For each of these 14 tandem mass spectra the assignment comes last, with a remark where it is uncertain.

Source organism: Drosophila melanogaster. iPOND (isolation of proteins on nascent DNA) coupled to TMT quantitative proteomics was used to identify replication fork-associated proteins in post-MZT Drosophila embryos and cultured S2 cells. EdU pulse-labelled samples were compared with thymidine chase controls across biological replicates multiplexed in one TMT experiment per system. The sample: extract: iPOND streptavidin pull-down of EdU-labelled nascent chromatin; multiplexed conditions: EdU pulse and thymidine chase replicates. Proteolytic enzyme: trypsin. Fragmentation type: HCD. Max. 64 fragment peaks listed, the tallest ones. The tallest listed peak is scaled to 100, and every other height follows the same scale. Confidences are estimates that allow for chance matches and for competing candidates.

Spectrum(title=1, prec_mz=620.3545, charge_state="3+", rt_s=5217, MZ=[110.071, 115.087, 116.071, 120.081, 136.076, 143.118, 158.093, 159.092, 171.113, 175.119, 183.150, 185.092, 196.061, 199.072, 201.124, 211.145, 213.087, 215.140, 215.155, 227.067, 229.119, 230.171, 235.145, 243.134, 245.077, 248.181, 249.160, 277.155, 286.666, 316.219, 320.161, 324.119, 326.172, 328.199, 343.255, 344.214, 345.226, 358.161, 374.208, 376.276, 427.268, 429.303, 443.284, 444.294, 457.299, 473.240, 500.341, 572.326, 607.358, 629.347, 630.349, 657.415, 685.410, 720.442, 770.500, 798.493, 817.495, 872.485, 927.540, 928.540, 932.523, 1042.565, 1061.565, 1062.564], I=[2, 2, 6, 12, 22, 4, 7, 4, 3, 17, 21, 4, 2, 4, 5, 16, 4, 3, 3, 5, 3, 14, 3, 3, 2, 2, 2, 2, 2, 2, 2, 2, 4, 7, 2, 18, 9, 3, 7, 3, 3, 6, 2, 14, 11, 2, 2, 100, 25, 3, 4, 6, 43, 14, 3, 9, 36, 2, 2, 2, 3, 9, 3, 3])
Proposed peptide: [+229.1629]-NIDLLEDPLYVGLR
Confidence: 99%
Mods: a TMT 6/10/11-plex tag on the N-terminus
Theoretical neutral mass: 1858.0403 Da
Intensity explained: 88%
Backbone bonds with an ion: 12 of 13
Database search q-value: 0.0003
Organism: Drosophila melanogaster
Neutral mass: 1858.042 Da
Peak identities: 175.119 y1, 345.226 y3, 444.294 y4, 607.358 y5, 720.442 y6, 817.495 y7, 932.523 y8, 1061.565 y9, 344.214 b1, 457.299 b2, 572.326 b3, 685.410 b4, 798.493 b5, 927.540 b6, 1042.565 b7, 158.093 y1-17, 328.199 y3-17, 427.268 y4-17, 316.219 a1, 429.303 a2, 657.415 a4, 770.500 a5, 143.118 internal GL-28, 171.113 internal GL, 183.150 internal PL-28, 185.092 internal DP-28, 201.124 internal ID-28, 211.145 internal PL, 213.087 internal DP, 215.140 internal LE-28, 227.067 internal ED-18, 229.119 internal ID, 243.134 internal LE, 245.077 internal ED, 249.160 internal LY-28, 277.155 internal LY, 320.161 internal YVG, 326.172 internal DPL, 358.161 internal LED, 374.208 internal PLY, 136.076 immonium Y, 230.171 intact tag, 928.540 b6 13C, 1062.564 y9 13C

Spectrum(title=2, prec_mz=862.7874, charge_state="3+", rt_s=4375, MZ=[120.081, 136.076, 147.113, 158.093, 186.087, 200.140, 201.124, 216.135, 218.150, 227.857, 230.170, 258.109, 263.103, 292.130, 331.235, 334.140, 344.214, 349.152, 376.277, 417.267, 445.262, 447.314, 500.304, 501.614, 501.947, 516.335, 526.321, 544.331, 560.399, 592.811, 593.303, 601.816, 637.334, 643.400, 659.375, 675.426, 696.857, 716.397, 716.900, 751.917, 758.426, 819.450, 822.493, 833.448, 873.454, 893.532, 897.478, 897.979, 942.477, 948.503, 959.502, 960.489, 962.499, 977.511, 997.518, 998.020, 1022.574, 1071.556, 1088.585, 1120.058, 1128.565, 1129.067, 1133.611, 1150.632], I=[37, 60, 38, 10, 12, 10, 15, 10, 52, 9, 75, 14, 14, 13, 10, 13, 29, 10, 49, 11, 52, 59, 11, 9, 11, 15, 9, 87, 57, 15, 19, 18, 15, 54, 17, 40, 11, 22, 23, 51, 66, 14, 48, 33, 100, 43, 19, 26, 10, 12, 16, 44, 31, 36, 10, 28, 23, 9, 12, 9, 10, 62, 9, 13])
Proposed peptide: NTVVDDSK[+229.1629]NAYQEAFDIAK[+229.1629]
Confidence: 99%
Mods: a TMT 6/10/11-plex tag on K8 and a TMT 6/10/11-plex tag on K19
Theoretical neutral mass: 2585.3379 Da
Intensity explained: 35%
Backbone bonds with an ion: 11 of 18
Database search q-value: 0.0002
Organism: Drosophila melanogaster
Neutral mass: 2585.340 Da
Peak identities: 376.277 y1, 447.314 y2, 560.399 y3, 675.426 y4, 822.493 y5, 893.532 y6, 1022.574 y7, 1150.632 y8, 1088.585 b8, 601.816 b9^2, 637.334 b10^2, 1133.611 y8-17, 1071.556 b8-17, 592.811 b9-18^2, 593.303 b9-17^2, 334.140 internal AFD, 349.152 internal NAY, 120.081 immonium F, 136.076 immonium Y, 230.170 intact tag

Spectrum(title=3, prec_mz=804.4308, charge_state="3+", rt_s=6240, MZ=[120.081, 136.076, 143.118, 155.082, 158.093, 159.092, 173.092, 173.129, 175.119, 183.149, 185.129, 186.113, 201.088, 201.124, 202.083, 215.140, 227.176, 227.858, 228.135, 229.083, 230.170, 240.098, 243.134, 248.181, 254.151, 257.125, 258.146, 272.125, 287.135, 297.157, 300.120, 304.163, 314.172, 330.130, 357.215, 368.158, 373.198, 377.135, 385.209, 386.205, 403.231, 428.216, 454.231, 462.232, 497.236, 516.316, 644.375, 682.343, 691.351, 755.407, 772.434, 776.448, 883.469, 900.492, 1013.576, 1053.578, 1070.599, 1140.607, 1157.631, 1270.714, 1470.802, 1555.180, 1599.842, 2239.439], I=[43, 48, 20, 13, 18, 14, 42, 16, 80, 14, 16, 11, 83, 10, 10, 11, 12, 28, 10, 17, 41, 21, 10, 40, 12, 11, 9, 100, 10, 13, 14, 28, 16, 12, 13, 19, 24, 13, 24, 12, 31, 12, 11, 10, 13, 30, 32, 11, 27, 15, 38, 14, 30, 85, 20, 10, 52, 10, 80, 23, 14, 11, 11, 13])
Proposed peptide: AEALINSIEAEISGIQQQLVER
Confidence: 99%
Mods: none
Theoretical neutral mass: 2410.2704 Da
Intensity explained: 67%
Backbone bonds with an ion: 16 of 21
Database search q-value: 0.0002
Organism: Drosophila melanogaster
Neutral mass: 2410.271 Da
Peak identities: 175.119 y1, 304.163 y2, 403.231 y3, 516.316 y4, 644.375 y5, 772.434 y6, 900.492 y7, 1013.576 y8, 1070.599 y9, 1157.631 y10, 1270.714 y11, 1470.802 y13, 1599.842 y14, 201.088 b2, 272.125 b3, 385.209 b4, 158.093 y1-17, 287.135 y2-17, 386.205 y3-17, 755.407 y6-17, 883.469 y7-17, 1053.578 y9-17, 1140.607 y10-17, 682.343 b7-17, 173.092 a2, 357.215 a4, 173.129 internal SI-28, 185.129 internal AL, 201.124 internal SI, 202.083 internal NS, 215.140 internal IE-28, 227.176 internal LI, 228.135 internal IN, 243.134 internal IE, 257.125 internal QQ, 258.146 internal ISG, 314.172 internal EAL, 330.130 internal EAE

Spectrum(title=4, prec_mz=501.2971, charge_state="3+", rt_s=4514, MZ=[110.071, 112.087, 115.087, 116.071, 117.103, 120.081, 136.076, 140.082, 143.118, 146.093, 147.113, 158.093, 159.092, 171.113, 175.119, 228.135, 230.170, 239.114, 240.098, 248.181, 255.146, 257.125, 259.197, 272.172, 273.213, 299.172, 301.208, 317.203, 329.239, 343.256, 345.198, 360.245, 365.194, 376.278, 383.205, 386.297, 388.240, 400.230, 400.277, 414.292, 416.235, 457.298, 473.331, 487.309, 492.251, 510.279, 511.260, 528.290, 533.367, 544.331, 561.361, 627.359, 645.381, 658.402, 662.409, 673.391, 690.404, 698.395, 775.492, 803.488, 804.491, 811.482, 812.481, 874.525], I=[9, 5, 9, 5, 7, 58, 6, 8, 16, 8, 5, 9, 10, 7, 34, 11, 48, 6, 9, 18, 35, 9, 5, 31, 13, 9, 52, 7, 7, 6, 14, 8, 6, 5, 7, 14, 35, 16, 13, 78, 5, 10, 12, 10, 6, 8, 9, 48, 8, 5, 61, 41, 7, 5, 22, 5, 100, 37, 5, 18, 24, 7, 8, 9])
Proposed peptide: [+229.1629]-AIFELAVQQPR at M+1
Confidence: 99%
Mods: a TMT 6/10/11-plex tag on the N-terminus
Theoretical neutral mass: 1499.8663 Da
Intensity explained: 76%
Backbone bonds with an ion: 10 of 10
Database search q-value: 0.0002
Organism: Drosophila melanogaster
Neutral mass: 1500.869 Da (M+1 peak)
Peak identities: 175.119 y1, 272.172 y2, 400.230 y3, 528.290 y4, 627.359 y5, 698.395 y6, 811.482 y7, 301.208 b1, 414.292 b2, 561.361 b3, 690.404 b4, 803.488 b5, 874.525 b6, 158.093 y1-17, 255.146 y2-17, 383.205 y3-17, 510.279 y4-18, 511.260 y4-17, 273.213 a1, 386.297 a2, 533.367 a3, 662.409 a4, 775.492 a5, 143.118 internal AV-28, 171.113 internal AV, 228.135 internal VQ, 257.125 internal QQ, 299.172 internal AVQ, 112.087 immonium R-17, 120.081 immonium F, 230.170 intact tag, 804.491 b5 13C, 812.481 y7 13C

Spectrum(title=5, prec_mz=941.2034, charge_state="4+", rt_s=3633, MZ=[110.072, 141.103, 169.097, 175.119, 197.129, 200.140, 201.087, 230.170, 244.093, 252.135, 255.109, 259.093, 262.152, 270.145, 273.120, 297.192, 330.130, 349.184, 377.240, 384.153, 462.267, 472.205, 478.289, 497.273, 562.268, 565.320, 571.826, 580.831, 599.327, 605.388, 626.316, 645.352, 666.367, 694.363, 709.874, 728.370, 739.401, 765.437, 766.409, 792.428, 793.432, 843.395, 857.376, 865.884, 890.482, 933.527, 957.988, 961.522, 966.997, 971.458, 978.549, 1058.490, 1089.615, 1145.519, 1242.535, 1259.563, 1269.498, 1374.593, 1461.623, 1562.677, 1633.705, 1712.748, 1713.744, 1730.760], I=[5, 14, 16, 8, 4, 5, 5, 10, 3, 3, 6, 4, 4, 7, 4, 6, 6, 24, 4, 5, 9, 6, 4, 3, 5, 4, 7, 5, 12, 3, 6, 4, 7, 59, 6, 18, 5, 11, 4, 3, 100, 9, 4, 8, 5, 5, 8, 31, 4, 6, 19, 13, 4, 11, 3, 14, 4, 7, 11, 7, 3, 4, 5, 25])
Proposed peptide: FTSEVPAK[+229.1629]AEEIEGGASVPATSDNSSQDEHISSR
Confidence: 99%
Mods: a TMT 6/10/11-plex tag on K8
Theoretical neutral mass: 3760.7867 Da
Intensity explained: 46%
Backbone bonds with an ion: 22 of 33
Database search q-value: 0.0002
Organism: Drosophila melanogaster
Neutral mass: 3760.784 Da
Peak identities: 175.119 y1, 262.152 y2, 349.184 y3, 462.267 y4, 599.327 y5, 728.370 y6, 843.395 y7, 971.458 y8, 1058.490 y9, 1145.519 y10, 1259.563 y11, 1374.593 y12, 1461.623 y13, 1562.677 y14, 1633.705 y15, 1730.760 y16, 865.884 y16^2, 1089.615 b8, 580.831 b9^2, 645.352 b10^2, 709.874 b11^2, 766.409 b12^2, 966.997 b17^2, 1242.535 y11-17, 1712.748 y16-18, 1713.744 y16-17, 857.376 y16-17^2, 571.826 b9-18^2, 957.988 b17-18^2, 244.093 internal EGG, 252.135 internal PAT-18, 270.145 internal PAT, 273.120 internal GGAS, 330.130 internal AEE, 472.205 internal PATSD, 110.072 immonium H, 230.170 intact tag

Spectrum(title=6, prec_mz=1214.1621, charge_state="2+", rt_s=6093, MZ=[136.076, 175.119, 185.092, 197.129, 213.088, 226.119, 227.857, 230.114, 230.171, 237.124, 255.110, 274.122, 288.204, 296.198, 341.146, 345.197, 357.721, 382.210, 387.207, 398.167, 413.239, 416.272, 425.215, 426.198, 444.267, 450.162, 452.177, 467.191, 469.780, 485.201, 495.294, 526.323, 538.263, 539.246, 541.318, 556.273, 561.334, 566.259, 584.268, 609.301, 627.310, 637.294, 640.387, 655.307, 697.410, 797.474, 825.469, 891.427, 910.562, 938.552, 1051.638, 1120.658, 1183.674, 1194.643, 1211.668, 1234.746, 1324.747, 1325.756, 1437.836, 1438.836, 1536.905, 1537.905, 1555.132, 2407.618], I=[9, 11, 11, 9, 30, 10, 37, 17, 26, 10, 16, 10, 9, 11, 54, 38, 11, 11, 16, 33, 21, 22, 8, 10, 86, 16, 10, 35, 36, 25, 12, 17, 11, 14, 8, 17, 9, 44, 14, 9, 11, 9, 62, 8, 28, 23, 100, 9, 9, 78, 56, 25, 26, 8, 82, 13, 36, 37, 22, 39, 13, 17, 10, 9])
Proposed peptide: [+229.1629]-DVPVGQLLC[+57.0215]IIVPDQGSVAAF
Confidence: 99%
Mods: a TMT 6/10/11-plex tag on the N-terminus and carbamidomethylation on C9
Theoretical neutral mass: 2426.3082 Da
Intensity explained: 70%
Backbone bonds with an ion: 13 of 20
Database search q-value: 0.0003
Organism: Drosophila melanogaster
Neutral mass: 2426.310 Da
Peak identities: 237.124 y2, 891.427 y9, 345.197 b1, 444.267 b2, 541.318 b3, 640.387 b4, 697.410 b5, 825.469 b6, 938.552 b7, 1051.638 b8, 1211.668 b9, 1324.747 b10, 1437.836 b11, 1536.905 b12, 1194.643 b9-17, 416.272 a2, 797.474 a6, 910.562 a7, 1183.674 a9, 185.092 internal PD-28, 197.129 internal VP, 213.088 internal PD, 274.122 internal LC[+57.0215], 296.198 internal VPV, 341.146 internal PDQ, 382.210 internal PVGQ, 387.207 internal LLC[+57.0215], 398.167 internal PDQG, 485.201 internal PDQGS, 495.294 internal PVGQL, 584.268 internal PDQGSV, 230.171 intact tag, 1325.756 b10 13C, 1438.836 b11 13C, 1537.905 b12 13C

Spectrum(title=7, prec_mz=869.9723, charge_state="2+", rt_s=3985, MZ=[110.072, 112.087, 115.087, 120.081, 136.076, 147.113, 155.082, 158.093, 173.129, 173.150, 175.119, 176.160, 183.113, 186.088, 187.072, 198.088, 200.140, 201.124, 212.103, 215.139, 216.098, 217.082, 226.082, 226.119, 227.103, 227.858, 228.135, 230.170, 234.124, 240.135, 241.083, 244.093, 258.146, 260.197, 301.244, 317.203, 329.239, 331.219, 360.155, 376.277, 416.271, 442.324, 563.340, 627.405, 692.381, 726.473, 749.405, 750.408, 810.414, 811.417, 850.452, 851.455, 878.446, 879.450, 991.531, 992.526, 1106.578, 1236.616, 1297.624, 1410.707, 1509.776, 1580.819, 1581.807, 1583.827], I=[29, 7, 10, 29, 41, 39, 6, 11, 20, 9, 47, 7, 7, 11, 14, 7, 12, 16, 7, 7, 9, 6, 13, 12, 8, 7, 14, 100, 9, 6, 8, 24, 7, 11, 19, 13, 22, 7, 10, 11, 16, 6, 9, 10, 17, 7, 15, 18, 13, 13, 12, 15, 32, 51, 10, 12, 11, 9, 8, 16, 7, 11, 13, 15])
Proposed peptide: [+229.1629]-VLNAVSDQSLSGYR at M+1
Confidence: 80%
Neutral mass: 1737.930 Da (M+1 peak)
Peak identities: 175.119 y1, 810.414 y7, 329.239 b1, 442.324 b2, 627.405 b4, 726.473 b5, 158.093 y1-17, 301.244 a1, 112.087 immonium R-17, 136.076 immonium Y, 230.170 intact tag, 811.417 y7 13C

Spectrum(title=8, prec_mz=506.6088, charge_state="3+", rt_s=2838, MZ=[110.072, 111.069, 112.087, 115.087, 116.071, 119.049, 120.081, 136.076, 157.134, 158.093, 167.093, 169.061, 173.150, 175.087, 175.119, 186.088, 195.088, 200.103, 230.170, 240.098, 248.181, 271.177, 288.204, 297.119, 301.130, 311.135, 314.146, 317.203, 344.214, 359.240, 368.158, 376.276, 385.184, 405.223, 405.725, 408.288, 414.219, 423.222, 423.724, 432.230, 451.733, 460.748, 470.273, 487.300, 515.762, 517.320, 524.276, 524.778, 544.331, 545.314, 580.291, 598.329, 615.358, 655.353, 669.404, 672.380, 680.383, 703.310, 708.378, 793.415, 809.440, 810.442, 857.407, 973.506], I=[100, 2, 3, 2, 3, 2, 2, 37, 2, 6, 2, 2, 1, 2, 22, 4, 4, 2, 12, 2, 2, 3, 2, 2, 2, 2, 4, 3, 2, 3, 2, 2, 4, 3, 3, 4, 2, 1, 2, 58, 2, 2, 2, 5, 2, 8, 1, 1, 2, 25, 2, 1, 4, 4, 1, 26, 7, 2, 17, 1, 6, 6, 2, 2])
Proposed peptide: [+229.1629]-SDIYHGQQAIR at M+1
Confidence: 99%
Mods: a TMT 6/10/11-plex tag on the N-terminus
Theoretical neutral mass: 1515.7997 Da
Intensity explained: 89%
Backbone bonds with an ion: 10 of 10
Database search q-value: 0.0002
Organism: Drosophila melanogaster
Neutral mass: 1516.805 Da (M+1 peak)
Peak identities: 175.119 y1, 288.204 y2, 359.240 y3, 487.300 y4, 615.358 y5, 672.380 y6, 809.440 y7, 405.223 y7^2, 317.203 b1, 432.230 b2, 545.314 b3, 708.378 b4, 423.222 b5^2, 451.733 b6^2, 515.762 b7^2, 158.093 y1-17, 271.177 y2-17, 470.273 y4-17, 598.329 y5-17, 655.353 y6-17, 414.219 b2-18, 517.320 a3, 680.383 a4, 167.093 internal HG-28, 186.088 internal GQ, 195.088 internal HG, 200.103 internal QA, 301.130 internal YH, 314.146 internal GQQ, 385.184 internal GQQA, 110.072 immonium H, 112.087 immonium R-17, 136.076 immonium Y, 230.170 intact tag, 405.725 y7^2 13C, 423.724 b5^2 13C, 810.442 y7 13C

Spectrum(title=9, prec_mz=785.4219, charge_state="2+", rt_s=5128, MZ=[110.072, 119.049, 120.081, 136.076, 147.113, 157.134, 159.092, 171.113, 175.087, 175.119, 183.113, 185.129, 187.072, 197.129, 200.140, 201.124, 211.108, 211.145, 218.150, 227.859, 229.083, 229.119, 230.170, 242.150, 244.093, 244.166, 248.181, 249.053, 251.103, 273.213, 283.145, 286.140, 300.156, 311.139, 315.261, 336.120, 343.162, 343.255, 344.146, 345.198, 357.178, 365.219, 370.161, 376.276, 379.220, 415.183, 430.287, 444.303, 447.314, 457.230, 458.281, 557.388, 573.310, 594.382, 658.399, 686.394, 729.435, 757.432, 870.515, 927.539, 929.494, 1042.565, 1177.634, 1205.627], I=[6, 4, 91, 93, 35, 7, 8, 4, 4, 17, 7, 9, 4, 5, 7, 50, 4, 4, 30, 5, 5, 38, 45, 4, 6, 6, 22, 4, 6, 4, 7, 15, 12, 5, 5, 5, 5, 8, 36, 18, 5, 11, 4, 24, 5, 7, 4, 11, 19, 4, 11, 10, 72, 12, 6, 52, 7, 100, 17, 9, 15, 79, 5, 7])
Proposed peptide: DIDLALGDYFAK[+229.1629]
Confidence: 99%
Mods: a TMT 6/10/11-plex tag on K12
Theoretical neutral mass: 1568.8289 Da
Intensity explained: 44%
Backbone bonds with an ion: 7 of 11
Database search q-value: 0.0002
Organism: Drosophila melanogaster
Neutral mass: 1568.829 Da
Peak identities: 376.276 y1, 447.314 y2, 594.382 y3, 929.494 y6, 229.119 b2, 344.146 b3, 457.230 b4, 430.287 y2-17, 211.108 b2-18, 201.124 a2, 157.134 internal LA-28, 171.113 internal LG, 185.129 internal LA, 242.150 internal ALG, 283.145 internal YF-28, 286.140 internal LGD, 300.156 internal DLA, 311.139 internal YF, 336.120 internal GDY, 357.178 internal ALGD, 120.081 immonium F, 136.076 immonium Y, 230.170 intact tag

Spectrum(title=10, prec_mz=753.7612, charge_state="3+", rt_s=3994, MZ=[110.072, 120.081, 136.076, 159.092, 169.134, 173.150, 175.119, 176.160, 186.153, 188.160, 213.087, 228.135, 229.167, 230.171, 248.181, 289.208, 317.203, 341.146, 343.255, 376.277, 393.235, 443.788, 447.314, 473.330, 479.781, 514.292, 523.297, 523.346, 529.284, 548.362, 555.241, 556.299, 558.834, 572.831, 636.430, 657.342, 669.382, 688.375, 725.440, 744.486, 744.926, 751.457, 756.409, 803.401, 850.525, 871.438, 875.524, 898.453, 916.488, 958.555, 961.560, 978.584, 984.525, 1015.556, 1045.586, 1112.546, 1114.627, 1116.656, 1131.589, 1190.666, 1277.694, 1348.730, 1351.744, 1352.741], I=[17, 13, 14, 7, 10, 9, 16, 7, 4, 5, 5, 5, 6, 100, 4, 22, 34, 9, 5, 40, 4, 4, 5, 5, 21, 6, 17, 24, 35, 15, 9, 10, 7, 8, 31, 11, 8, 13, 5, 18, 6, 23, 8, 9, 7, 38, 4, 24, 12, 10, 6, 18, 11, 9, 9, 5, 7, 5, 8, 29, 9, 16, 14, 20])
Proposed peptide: [+229.1629]-RLTTAADSVVVLDNTALNR at M+1
Confidence: 90%
Mods: a TMT 6/10/11-plex tag on the N-terminus
Theoretical neutral mass: 2257.2593 Da
Intensity explained: 26%
Backbone bonds with an ion: 8 of 18
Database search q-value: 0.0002
Organism: Drosophila melanogaster
Neutral mass: 2258.262 Da (M+1 peak)
Peak identities: 175.119 y1, 688.375 y6, 803.401 y7, 916.488 y8, 1015.556 y9, 1114.627 y10, 958.555 b7, 479.781 b7^2, 1045.586 b8, 523.297 b8^2, 572.831 b9^2, 514.292 b8-18^2, 230.171 intact tag

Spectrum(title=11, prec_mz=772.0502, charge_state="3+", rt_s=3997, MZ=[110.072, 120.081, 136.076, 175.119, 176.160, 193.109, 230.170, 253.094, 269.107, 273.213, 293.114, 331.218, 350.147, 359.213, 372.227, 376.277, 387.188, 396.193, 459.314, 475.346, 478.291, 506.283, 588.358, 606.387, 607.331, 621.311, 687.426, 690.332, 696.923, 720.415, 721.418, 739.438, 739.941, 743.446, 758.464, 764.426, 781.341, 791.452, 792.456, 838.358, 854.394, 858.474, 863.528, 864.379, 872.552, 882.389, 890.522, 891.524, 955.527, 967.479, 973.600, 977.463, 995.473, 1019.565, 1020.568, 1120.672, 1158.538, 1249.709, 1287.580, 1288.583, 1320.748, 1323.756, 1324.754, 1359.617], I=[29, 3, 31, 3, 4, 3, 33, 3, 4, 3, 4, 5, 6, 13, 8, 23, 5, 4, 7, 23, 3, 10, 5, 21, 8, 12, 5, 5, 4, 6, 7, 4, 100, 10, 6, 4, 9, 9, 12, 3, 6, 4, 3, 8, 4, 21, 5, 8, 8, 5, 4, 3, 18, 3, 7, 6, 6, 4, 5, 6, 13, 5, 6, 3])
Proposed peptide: [+229.1629]-FEDC[+57.0215]TLYEAPDHMVK[+229.1629] at M+1
Confidence: 98%
Mods: a TMT 6/10/11-plex tag on the N-terminus, carbamidomethylation on C4 and a TMT 6/10/11-plex tag on K15
Theoretical neutral mass: 2312.1223 Da
Intensity explained: 52%
Backbone bonds with an ion: 13 of 14
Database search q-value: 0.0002
Neutral mass: 2313.129 Da (M+1 peak)
Peak identities: 376.277 y1, 475.346 y2, 606.387 y3, 743.446 y4, 372.227 y4^2, 858.474 y5, 955.527 y6, 506.283 b2, 621.311 b3, 781.341 b4, 882.389 b5, 995.473 b6, 1158.538 b7, 1287.580 b8, 864.379 b5-18, 977.463 b6-18, 478.291 a2, 854.394 a5, 967.479 a6, 253.094 internal DH, 269.107 internal HM, 293.114 internal YE, 350.147 internal PDH, 110.072 immonium H, 120.081 immonium F, 136.076 immonium Y, 230.170 intact tag, 1288.583 b8 13C

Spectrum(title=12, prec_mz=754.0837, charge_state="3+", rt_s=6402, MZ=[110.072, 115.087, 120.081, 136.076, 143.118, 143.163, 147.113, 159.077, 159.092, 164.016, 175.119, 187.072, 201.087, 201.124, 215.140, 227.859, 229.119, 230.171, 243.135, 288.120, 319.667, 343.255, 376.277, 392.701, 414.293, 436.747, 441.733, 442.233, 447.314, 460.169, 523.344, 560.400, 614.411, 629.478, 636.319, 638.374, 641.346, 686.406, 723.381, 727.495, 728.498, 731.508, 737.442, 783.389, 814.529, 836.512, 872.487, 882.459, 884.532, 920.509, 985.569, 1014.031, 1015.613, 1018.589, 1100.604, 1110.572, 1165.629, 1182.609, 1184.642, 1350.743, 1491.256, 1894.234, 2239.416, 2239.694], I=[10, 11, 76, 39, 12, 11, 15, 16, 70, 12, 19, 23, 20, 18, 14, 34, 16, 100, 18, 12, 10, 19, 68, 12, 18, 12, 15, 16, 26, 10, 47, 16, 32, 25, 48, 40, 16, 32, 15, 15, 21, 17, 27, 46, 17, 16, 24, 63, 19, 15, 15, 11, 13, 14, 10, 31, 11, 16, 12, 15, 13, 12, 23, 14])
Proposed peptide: [+229.1629]-YQDFVIDALEVVDFK[+229.1629] at M+1
Confidence: 99%
Mods: a TMT 6/10/11-plex tag on the N-terminus and a TMT 6/10/11-plex tag on K15
Theoretical neutral mass: 2258.2240 Da
Intensity explained: 40%
Backbone bonds with an ion: 9 of 14
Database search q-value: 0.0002
Neutral mass: 2259.229 Da (M+1 peak)
Peak identities: 376.277 y1, 523.344 y2, 638.374 y3, 737.442 y4, 836.512 y5, 636.319 b3, 783.389 b4, 882.459 b5, 1110.572 b7, 120.081 immonium F, 136.076 immonium Y, 230.171 intact tag

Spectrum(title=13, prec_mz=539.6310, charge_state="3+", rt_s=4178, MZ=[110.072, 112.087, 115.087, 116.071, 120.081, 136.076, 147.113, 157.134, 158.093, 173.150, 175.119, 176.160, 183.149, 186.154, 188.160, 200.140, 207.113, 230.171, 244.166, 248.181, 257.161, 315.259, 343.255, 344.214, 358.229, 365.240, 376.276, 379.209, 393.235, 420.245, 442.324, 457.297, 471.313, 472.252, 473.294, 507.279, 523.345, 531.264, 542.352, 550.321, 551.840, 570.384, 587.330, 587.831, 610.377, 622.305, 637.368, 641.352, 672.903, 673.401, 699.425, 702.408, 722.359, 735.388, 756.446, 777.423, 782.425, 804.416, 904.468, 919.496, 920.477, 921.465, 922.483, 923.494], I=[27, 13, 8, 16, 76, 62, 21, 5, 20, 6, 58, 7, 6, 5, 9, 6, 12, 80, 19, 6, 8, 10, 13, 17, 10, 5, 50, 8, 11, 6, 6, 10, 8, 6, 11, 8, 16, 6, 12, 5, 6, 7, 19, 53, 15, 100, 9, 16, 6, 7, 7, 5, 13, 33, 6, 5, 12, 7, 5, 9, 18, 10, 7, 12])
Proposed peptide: [+229.1629]-NYDLVGDSFK[+229.1629] at M+1
Confidence: 99%
Mods: a TMT 6/10/11-plex tag on the N-terminus and a TMT 6/10/11-plex tag on K10
Theoretical neutral mass: 1614.8659 Da
Intensity explained: 44%
Backbone bonds with an ion: 8 of 9
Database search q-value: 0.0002
Organism: Drosophila melanogaster
Neutral mass: 1615.871 Da (M+1 peak)
Peak identities: 376.276 y1, 523.345 y2, 610.377 y3, 782.425 y5, 344.214 b1, 507.279 b2, 622.305 b3, 735.388 b4, 120.081 immonium F, 136.076 immonium Y, 230.171 intact tag

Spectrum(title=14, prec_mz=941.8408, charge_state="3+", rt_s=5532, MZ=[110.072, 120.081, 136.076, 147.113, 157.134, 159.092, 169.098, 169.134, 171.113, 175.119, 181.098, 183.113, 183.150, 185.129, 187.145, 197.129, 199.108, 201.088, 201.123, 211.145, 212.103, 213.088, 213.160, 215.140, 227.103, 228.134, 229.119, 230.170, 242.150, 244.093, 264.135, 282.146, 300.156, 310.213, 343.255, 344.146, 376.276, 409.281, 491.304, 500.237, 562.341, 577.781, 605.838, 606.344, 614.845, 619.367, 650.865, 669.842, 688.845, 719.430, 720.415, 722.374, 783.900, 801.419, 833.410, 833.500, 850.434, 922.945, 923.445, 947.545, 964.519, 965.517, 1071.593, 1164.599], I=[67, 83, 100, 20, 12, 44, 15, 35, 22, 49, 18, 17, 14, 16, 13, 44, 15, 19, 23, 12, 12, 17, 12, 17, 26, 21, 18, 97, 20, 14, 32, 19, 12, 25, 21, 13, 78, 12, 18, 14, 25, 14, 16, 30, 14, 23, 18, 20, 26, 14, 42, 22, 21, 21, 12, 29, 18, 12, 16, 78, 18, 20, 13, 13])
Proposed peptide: [+229.1629]-IFETINPTTAEVIAEIQC[+57.0215]ADK[+229.1629] at M+2
Confidence: 99%
Mods: a TMT 6/10/11-plex tag on the N-terminus, carbamidomethylation on C18 and a TMT 6/10/11-plex tag on K21
Theoretical neutral mass: 2820.4985 Da
Intensity explained: 35%
Backbone bonds with an ion: 10 of 20
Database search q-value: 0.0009
Neutral mass: 2822.501 Da (M+2 peak)
Peak identities: 376.276 y1, 491.304 y2, 562.341 y3, 722.374 y4, 850.434 y5, 343.255 b1, 619.367 b3, 720.415 b4, 833.500 b5, 947.545 b6, 833.410 y5-17, 282.146 internal PTT-18, 300.156 internal PTT, 500.237 internal PTTAE, 120.081 immonium F, 230.170 intact tag